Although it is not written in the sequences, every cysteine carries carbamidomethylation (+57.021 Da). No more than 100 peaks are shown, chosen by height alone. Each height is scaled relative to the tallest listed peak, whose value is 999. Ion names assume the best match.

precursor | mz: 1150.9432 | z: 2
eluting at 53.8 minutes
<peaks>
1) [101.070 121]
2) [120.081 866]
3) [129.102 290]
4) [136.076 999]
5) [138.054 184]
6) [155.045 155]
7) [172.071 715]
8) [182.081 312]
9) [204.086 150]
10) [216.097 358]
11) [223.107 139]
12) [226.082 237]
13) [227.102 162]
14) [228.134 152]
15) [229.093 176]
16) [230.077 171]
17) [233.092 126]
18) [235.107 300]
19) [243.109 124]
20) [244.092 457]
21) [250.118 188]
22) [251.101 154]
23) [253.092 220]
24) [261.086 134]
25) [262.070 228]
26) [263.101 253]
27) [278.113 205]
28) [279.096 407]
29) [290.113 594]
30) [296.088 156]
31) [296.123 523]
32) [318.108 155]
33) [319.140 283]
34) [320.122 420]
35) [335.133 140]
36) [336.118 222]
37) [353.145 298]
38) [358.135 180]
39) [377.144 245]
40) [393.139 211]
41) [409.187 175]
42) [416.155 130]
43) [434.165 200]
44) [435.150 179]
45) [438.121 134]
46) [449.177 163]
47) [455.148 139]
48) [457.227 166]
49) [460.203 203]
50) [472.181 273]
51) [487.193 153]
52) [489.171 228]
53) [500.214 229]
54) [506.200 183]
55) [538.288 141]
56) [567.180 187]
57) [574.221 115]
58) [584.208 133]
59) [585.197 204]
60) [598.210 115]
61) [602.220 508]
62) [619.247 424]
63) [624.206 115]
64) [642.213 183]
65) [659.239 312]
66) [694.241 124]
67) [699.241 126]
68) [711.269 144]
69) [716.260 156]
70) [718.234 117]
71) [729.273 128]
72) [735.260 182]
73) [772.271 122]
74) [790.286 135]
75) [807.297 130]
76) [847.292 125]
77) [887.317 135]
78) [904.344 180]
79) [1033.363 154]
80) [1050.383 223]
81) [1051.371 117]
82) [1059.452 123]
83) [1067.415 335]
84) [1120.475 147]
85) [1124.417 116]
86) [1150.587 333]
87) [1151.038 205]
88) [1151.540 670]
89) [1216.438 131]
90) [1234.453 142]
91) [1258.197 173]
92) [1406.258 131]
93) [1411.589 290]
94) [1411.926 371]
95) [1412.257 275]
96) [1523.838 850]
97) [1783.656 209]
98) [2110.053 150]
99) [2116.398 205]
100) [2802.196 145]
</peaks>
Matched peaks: 182.081 y1; 296.123 y2; 353.145 y3; 500.214 y4; 729.273 y6; 244.092 b2; 358.135 b4; 472.181 b5; 619.247 b6; 904.344 b10; 1067.415 b11; 278.113 y2-H2O; 279.096 y2-NH3; 335.133 y3-H2O; 336.118 y3-NH3; 598.210 y5-NH3; 711.269 y6-H2O; 226.082 b2-H2O; 455.148 b5-NH3; 602.220 b6-NH3; 659.239 b7-NH3; 716.260 b8-NH3; 887.317 b10-NH3; 1050.383 b11-NH3; 1783.656 b19-H2O; 216.097 a2; 172.071 int(GGG); 229.093 int(GGN); 319.140 int(GNF); 320.122 int(DFG); 377.144 int(NDF); 393.139 int(YND); 434.165 int(NDFG); 449.177 int(GNYN); 120.081 imm F; 136.076 imm Y
Plausible peptides:
1) NEGGNFGGGNYGGGGNYNDFGNY	confident, 99%
Calculated mass: 2299.8791 Da; Precursor error: -3.2 ppm; Share of listed intensity explained: 47%; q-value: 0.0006; Order taken from the database: N1-E2, G7-N10, G12-Y17, N18-D19

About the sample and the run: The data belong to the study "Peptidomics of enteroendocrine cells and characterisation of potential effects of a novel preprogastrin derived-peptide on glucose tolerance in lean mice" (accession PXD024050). Organism of origin: Mus musculus. Peptides analyzed as is, no protease digest. Instrument for these spectra: Q Exactive.